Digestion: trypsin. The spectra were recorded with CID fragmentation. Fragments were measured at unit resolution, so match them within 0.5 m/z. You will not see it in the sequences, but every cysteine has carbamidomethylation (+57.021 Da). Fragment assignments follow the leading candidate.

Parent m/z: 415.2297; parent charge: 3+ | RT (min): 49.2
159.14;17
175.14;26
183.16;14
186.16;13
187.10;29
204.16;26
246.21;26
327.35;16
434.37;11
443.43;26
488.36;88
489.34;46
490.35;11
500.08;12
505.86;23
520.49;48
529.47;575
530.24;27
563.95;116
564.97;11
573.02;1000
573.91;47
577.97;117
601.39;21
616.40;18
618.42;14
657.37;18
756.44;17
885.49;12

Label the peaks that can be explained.
175.14 y1
246.21 y2
488.36 y4
616.40 y6
529.47 y10^2
573.02 y11^2
187.10 b2
756.44 b8
885.49 b9
443.43 b9^2
520.49 y10-18^2
563.95 y11-18^2

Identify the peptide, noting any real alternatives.
  VSGRLDGAEIAR	0.99